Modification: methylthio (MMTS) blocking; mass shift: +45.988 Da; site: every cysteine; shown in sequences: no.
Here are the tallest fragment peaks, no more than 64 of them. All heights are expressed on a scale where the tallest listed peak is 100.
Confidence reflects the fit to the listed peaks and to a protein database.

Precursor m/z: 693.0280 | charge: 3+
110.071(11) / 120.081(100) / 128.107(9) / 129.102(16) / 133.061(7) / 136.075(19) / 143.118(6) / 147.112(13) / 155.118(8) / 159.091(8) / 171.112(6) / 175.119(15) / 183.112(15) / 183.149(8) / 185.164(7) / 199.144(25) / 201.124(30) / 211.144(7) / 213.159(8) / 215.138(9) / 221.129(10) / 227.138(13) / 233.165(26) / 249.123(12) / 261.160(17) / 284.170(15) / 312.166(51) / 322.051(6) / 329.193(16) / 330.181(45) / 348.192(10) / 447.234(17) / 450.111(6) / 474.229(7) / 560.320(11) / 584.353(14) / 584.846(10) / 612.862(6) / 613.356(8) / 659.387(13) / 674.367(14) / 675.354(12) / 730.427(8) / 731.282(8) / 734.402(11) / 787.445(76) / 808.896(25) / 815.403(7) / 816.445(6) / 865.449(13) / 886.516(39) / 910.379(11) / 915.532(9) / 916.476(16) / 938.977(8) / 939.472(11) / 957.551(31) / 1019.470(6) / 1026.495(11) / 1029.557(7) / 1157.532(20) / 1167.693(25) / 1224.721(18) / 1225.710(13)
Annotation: 147.112: y1 | 284.170: y2 | 447.234: y3 | 560.320: y4 | 659.387: y5 | 730.427: y6 | 787.445: y7 | 886.516: y8 | 957.551: y9 | 1167.693: y11 | 584.353: y11 2+ | 1224.721: y12 | 612.862: y12 2+ | 734.402: y15 2+ | 808.896: y16 2+ | 865.449: y17 2+ | 938.977: y18 2+ | 201.124: b2 | 348.192: b3 | 910.379: b9 | 129.102: y1-H2O | 183.112: b2-H2O | 330.181: b3-H2O | 143.118: internal AV-CO | 171.112: internal AV | 183.149: internal PL-CO | 185.164: internal VI-CO | 211.144: internal PL | 213.159: internal VI | 221.129: internal TF-CO | 233.165: internal FL-CO | 249.123: internal TF | 261.160: internal FL | 322.051: internal CGD | 110.071: immonium H | 120.081: immonium F | 136.075: immonium Y | 939.472: y18 2+ 13C
Match: VTFLCGDAGPLAVGAVIYHK
Confidence in the match: 99%
Molecular formula: C95H149N23O25S2
Monoisotopic mass: 2076.0536 Da
Matched intensity: 69%
Bonds covered: 15 of 19
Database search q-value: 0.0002
Measured neutral mass: 2076.062 Da

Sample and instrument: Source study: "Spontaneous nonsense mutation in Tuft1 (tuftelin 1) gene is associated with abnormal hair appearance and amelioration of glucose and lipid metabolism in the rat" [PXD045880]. The material is from Rattus norvegicus. The peptides result from digestion with trypsin. MS instrument: Orbitrap Exploris 480 | fragmentation: HCD.